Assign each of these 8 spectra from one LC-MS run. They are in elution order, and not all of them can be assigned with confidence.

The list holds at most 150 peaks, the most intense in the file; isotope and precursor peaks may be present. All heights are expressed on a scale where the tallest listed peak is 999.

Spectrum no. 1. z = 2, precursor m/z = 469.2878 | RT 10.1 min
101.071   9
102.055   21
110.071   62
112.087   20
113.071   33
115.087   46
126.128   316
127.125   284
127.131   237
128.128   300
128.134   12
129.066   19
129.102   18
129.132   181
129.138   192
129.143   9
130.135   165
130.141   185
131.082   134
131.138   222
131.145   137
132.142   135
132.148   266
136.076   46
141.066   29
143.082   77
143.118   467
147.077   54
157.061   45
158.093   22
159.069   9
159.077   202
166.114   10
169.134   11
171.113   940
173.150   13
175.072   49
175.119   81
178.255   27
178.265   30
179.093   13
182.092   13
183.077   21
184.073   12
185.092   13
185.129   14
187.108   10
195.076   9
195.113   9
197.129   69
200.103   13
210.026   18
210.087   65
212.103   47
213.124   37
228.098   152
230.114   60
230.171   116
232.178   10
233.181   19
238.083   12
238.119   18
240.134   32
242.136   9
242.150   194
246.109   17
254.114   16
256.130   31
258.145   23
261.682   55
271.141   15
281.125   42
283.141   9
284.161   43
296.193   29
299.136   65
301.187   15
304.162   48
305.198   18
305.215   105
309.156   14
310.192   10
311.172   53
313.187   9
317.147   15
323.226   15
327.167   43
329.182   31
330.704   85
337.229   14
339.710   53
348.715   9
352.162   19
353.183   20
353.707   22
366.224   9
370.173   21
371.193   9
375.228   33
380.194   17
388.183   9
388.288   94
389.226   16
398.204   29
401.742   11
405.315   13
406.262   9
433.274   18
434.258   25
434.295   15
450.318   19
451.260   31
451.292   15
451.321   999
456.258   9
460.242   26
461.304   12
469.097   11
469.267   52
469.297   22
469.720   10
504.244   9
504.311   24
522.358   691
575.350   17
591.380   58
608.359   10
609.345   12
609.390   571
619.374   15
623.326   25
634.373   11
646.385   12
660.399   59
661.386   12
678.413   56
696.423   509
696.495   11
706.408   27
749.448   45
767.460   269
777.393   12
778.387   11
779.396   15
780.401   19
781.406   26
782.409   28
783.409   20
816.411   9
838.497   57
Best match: VAASSAK(tmtpro) (99%)
Elemental formula: C34[13C]7H73N9[15N]2O13
Assigned peaks: {"115.087": "int(AA-CO)", "126.128": "tag reporter", "127.125": "tag reporter", "127.131": "tag reporter", "128.128": "tag reporter", "128.134": "tag reporter", "129.132": "tag reporter", "129.138": "tag reporter", "129.143": "tag reporter", "130.135": "tag reporter", "130.141": "tag reporter", "131.082": "int(AS-CO)", "131.138": "tag reporter", "131.145": "tag reporter", "132.142": "tag reporter", "132.148": "tag reporter", "141.066": "int(AS-H2O)", "143.082": "int(AA)", "143.118": "a(2)", "147.077": "int(SS-CO)", "157.061": "int(SS-H2O)", "159.077": "int(AS)", "171.113": "b(2)", "175.072": "int(SS)", "212.103": "int(AAS-H2O)", "228.098": "int(ASS-H2O)", "230.114": "int(AAS)", "242.150": "b(3)", "246.109": "int(ASS)", "301.187": "a(4)", "305.215": "whole tag", "311.172": "b(4)-H2O", "317.147": "int(AASS)", "329.182": "b(4)", "339.710": "y(4)-H2O++", "348.715": "y(4)++", "375.228": "y(5)-H2O++", "398.204": "b(5)-H2O", "434.295": "y(1)-NH3", "451.321": "y(1)", "522.358": "y(2)", "591.380": "y(3)-H2O", "609.390": "y(3)", "678.413": "y(4)-H2O", "696.423": "y(4)", "749.448": "y(5)-H2O", "767.460": "y(5)", "838.497": "y(6)"}

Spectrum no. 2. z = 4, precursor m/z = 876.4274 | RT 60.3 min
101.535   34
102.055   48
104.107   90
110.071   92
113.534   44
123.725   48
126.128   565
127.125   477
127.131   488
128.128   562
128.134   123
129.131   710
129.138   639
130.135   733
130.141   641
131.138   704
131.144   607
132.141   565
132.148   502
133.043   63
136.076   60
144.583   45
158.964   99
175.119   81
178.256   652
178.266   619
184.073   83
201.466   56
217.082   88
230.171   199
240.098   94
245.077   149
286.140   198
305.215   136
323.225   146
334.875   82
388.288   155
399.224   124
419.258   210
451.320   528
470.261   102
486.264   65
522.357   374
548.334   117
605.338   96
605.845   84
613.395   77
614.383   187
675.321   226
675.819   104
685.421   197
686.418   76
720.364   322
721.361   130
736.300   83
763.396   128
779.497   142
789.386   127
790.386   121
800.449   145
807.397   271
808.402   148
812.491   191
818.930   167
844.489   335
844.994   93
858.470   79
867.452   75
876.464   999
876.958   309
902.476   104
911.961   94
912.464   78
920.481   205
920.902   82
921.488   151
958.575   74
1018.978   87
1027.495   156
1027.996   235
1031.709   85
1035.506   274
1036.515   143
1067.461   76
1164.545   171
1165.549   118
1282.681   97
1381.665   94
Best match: (tmtpro)-NWDSLDEQGVC(cam)AADK(tmtpro)DC(cam)EDAYK(tmtpro) isolated at M+1 (99%)
Elemental formula: C130[13C]21H232N32[15N]6O52S2
Assigned peaks: {"102.055": "immonium E", "126.128": "tag reporter", "127.125": "tag reporter", "127.131": "tag reporter", "128.128": "tag reporter", "128.134": "tag reporter", "129.131": "tag reporter", "129.138": "tag reporter", "130.135": "tag reporter", "130.141": "tag reporter", "131.138": "tag reporter", "131.144": "tag reporter", "132.141": "tag reporter", "132.148": "tag reporter", "133.043": "immonium C(cam)", "136.076": "immonium Y", "305.215": "whole tag", "419.258": "b(1)", "451.320": "y(1)", "605.338": "b(2)", "614.383": "y(2)", "685.421": "y(3)", "720.364": "b(3)", "721.361": "b(3) 13C", "789.386": "b(4)-H2O", "790.386": "b(4)-H2O 13C", "800.449": "y(4)", "807.397": "b(4)", "808.402": "b(4) 13C", "818.930": "y(8)++", "902.476": "b(5)-H2O", "911.961": "y(10)++", "912.464": "y(10)++ 13C", "920.481": "b(5)", "921.488": "b(5) 13C", "1018.978": "y(12)-NH3++", "1027.495": "y(12)++", "1027.996": "y(12)++ 13C", "1035.506": "b(6)", "1036.515": "b(6) 13C", "1164.545": "b(7)", "1165.549": "b(7) 13C"}

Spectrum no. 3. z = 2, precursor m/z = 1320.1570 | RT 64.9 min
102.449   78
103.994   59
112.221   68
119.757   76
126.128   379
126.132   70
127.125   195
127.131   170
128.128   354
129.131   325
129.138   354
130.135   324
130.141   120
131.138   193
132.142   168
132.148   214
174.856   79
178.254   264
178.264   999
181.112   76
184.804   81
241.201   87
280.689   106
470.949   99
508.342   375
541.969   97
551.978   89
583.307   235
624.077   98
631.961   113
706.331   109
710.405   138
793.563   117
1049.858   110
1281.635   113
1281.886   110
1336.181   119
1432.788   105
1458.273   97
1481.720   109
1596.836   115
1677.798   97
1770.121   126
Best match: (tmtpro)-YDATM(ox)VEINPMVEDSDGK(tmtpro) isolated at M+1 (55%)
Assigned peaks: {"126.128": "tag reporter", "126.132": "tag reporter", "127.125": "tag reporter", "127.131": "tag reporter", "128.128": "tag reporter", "129.131": "tag reporter", "129.138": "tag reporter", "130.135": "tag reporter", "130.141": "tag reporter", "131.138": "tag reporter", "132.142": "tag reporter", "132.148": "tag reporter", "508.342": "y(2)", "583.307": "b(2)", "710.405": "y(4)", "1281.635": "y(9)"}

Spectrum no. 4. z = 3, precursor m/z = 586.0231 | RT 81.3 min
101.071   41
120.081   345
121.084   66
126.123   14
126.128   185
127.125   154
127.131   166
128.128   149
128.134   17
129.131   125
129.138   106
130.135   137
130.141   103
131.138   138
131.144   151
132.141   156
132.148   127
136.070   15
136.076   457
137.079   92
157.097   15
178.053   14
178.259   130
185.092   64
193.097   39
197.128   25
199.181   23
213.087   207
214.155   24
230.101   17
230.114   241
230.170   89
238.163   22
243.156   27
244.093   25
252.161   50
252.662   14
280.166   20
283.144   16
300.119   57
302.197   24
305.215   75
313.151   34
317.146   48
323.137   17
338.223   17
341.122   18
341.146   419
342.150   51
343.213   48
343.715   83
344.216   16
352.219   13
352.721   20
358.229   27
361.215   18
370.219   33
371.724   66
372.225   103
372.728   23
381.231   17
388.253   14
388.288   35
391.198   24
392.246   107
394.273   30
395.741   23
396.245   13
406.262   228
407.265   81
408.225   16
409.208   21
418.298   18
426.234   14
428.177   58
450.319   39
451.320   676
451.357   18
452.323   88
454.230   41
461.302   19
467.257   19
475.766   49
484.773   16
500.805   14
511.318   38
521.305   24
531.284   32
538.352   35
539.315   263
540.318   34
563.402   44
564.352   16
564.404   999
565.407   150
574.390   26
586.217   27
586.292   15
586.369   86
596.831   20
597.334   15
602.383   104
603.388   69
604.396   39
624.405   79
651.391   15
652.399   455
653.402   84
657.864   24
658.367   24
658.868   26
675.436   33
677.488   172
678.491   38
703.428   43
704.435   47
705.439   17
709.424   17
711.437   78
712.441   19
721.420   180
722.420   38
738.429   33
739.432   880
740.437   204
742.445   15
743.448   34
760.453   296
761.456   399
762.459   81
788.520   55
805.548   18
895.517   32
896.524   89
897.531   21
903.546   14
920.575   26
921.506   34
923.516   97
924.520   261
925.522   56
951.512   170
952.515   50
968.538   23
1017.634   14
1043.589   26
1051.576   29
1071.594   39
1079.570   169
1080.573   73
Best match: (tmtpro)-SFLSPN(deam)QILK(tmtpro) (98%)
Elemental formula: C69[13C]14H136N14[15N]4O22
Assigned peaks: {"101.071": "immonium Q", "120.081": "immonium F", "121.084": "immonium F 13C", "126.123": "tag reporter", "126.128": "tag reporter", "127.125": "tag reporter", "127.131": "tag reporter", "128.128": "tag reporter", "128.134": "tag reporter", "129.131": "tag reporter", "129.138": "tag reporter", "130.135": "tag reporter", "130.141": "tag reporter", "131.138": "tag reporter", "131.144": "tag reporter", "132.141": "tag reporter", "132.148": "tag reporter", "157.097": "int(SP-CO)", "185.092": "int(SP)", "213.087": "int(PN(deam))", "244.093": "int(N(deam)Q)", "300.119": "int(SPN(deam))", "305.215": "whole tag", "341.146": "int(PN(deam)Q)", "342.150": "int(PN(deam)Q) 13C", "392.246": "b(1)", "428.177": "int(SPN(deam)Q)", "451.320": "y(1)", "452.323": "y(1) 13C", "454.230": "int(PN(deam)QI)", "500.805": "y(6)-NH3++", "511.318": "a(2)", "521.305": "b(2)-H2O", "539.315": "b(2)", "540.318": "b(2) 13C", "564.404": "y(2)", "565.407": "y(2) 13C", "624.405": "a(3)", "652.399": "b(3)", "653.402": "b(3) 13C", "677.488": "y(3)", "678.491": "y(3) 13C", "711.437": "a(4)", "712.441": "a(4) 13C", "721.420": "b(4)-H2O", "722.420": "b(4)-H2O 13C", "739.432": "b(4)", "740.437": "b(4) 13C", "788.520": "y(4)-NH3", "805.548": "y(4)", "903.546": "y(5)-NH3", "920.575": "y(5)", "923.516": "a(6)", "951.512": "b(6)", "952.515": "b(6) 13C", "1017.634": "y(6)", "1051.576": "a(7)", "1079.570": "b(7)", "1080.573": "b(7) 13C"}

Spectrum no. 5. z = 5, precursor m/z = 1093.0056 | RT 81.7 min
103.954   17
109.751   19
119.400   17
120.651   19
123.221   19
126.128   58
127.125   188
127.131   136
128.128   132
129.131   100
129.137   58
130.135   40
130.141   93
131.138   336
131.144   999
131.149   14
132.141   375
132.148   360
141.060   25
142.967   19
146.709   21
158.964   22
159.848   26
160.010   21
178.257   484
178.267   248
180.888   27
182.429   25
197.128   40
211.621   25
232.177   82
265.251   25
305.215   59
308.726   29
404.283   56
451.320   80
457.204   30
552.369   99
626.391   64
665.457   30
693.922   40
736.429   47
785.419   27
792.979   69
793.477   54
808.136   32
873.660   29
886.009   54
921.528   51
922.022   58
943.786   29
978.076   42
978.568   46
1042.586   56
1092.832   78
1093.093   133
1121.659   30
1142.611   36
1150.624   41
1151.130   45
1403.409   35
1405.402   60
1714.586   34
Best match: (tmtpro)-VMAVNK(tmtpro)YGIGEALESEPVIAC(cam)NPYK(tmtpro)RPGPPSTPEASAITK(tmtpro) isolated at M+2 (75%); or (tmtpro)-VMAVNK(tmtpro)YGIGEALESEPVIAC(cam)N(deam)PYK(tmtpro)RPGPPSTPEASAITK(tmtpro) isolated at M+1 (10%)
A deamidated peptide is hard to tell from a heavier isotope of the unmodified one.
Assigned peaks for the first candidate: {"126.128": "tag reporter", "127.125": "tag reporter", "127.131": "tag reporter", "128.128": "tag reporter", "129.131": "tag reporter", "129.137": "tag reporter", "130.135": "tag reporter", "130.141": "tag reporter", "131.138": "tag reporter", "131.144": "tag reporter", "131.149": "tag reporter", "132.141": "tag reporter", "132.148": "tag reporter", "305.215": "whole tag", "404.283": "b(1)", "451.320": "y(1)", "552.369": "y(2)", "626.391": "b(6)++", "665.457": "y(3)", "736.429": "b(8)++", "792.979": "b(9)++", "793.477": "b(9)++ 13C", "886.009": "b(11)++", "921.528": "b(12)++", "922.022": "b(12)++ 13C", "978.076": "b(13)++", "1042.586": "b(14)++", "1150.624": "b(16)++", "1151.130": "b(16)++ 13C", "1403.409": "y(34)+++"}

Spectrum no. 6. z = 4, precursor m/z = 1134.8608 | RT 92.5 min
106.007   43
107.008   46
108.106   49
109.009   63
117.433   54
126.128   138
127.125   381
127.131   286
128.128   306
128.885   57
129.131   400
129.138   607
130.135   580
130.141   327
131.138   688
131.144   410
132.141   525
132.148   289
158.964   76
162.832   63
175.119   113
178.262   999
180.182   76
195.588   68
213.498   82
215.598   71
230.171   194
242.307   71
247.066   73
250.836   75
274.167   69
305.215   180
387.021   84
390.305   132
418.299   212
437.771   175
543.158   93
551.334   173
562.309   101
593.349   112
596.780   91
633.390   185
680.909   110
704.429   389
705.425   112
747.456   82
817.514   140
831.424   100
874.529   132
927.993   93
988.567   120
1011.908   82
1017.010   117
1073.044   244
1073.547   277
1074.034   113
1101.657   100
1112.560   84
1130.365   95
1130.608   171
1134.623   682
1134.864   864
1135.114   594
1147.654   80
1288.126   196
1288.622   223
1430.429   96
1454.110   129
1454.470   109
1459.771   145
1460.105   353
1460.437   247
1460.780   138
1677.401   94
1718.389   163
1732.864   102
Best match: (tmtpro)-LSQALGNITVVQK(tmtpro)GEQDLISN(deam)GQQVLVC(cam)NQEGSSRR isolated at M+1 (25%); or (tmtpro)-LSQALGNITVVQK(tmtpro)GEQ(deam)DLISNGQQVLVC(cam)NQEGSSRR isolated at M+1 (25%); or (tmtpro)-LSQALGNITVVQ(deam)K(tmtpro)GEQDLISNGQQVLVC(cam)NQEGSSRR isolated at M+1 (20%); or (tmtpro)-LSQALGNITVVQK(tmtpro)GEQDLISNGQQVLVC(cam)NQEGSSRR isolated at M+2 (15%)
A deamidated peptide is hard to tell from a heavier isotope of the unmodified one.
Assigned peaks for the first candidate: {"126.128": "tag reporter", "127.125": "tag reporter", "127.131": "tag reporter", "128.128": "tag reporter", "129.131": "tag reporter", "129.138": "tag reporter", "130.135": "tag reporter", "130.141": "tag reporter", "131.138": "tag reporter", "131.144": "tag reporter", "132.141": "tag reporter", "132.148": "tag reporter", "175.119": "y(1)", "305.215": "whole tag", "390.305": "a(1)", "418.299": "b(1)", "562.309": "y(5)", "596.780": "y(10)++", "633.390": "b(3)", "704.429": "b(4)", "817.514": "b(5)", "874.529": "b(6)", "988.567": "b(7)", "1017.010": "y(18)++", "1101.657": "b(8)", "1130.365": "precursor-NH3++++", "1130.608": "precursor-NH3++++ 13C", "1288.126": "y(23)++", "1288.622": "y(23)++ 13C", "1454.470": "b(35)+++"}

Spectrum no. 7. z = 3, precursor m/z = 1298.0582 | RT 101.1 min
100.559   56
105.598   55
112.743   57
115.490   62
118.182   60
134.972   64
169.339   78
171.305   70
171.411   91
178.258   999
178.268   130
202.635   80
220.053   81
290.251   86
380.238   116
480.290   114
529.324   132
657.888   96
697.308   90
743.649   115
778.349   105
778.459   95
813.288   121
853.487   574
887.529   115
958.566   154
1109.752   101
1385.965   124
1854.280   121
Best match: (tmtpro)-AQAALQAVSAVQSGNLSLPGATANEGTLLPGQSPVLR isolated at M+1 (55%)
Assigned peaks: {"853.487": "y(8)", "887.529": "b(6)", "958.566": "b(7)"}

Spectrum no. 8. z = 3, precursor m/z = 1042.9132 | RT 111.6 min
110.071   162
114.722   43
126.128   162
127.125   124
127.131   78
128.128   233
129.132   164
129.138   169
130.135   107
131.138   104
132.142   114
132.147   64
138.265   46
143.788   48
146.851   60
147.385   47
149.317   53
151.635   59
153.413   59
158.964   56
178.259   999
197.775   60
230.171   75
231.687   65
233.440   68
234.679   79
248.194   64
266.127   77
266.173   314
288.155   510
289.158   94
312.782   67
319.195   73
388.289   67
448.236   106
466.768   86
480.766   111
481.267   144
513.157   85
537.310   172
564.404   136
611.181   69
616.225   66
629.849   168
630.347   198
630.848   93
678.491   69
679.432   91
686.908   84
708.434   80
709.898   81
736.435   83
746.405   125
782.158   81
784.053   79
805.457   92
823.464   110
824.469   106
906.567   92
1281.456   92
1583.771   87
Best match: (tmtpro)-NFVASHIANILNSEELYVQDLK(tmtpro) isolated at M+1 (90%)
Elemental formula: C129[13C]14H227N31[15N]4O42
Assigned peaks: {"110.071": "immonium H", "126.128": "tag reporter", "127.125": "tag reporter", "127.131": "tag reporter", "128.128": "tag reporter", "129.132": "tag reporter", "129.138": "tag reporter", "130.135": "tag reporter", "131.138": "tag reporter", "132.142": "tag reporter", "132.147": "tag reporter", "480.766": "b(6)++", "481.267": "b(6)++ 13C", "537.310": "b(7)++", "564.404": "y(2)", "629.849": "b(9)++", "630.347": "b(9)++ 13C", "630.848": "b(9)++ 13C2", "679.432": "y(3)", "708.434": "a(4)", "736.435": "b(4)", "805.457": "b(5)-H2O", "823.464": "b(5)", "824.469": "b(5) 13C", "906.567": "y(5)"}

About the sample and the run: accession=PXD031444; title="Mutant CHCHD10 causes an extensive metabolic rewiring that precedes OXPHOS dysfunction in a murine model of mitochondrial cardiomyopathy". Taxonomy: Mus musculus. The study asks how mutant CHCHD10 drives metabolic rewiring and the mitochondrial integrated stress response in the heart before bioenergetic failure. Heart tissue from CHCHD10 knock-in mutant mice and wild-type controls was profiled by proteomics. Conditions of this sample: material: heart. Proteolysis was carried out with trypsin. Instrument and fragmentation method: Orbitrap Fusion Lumos, HCD.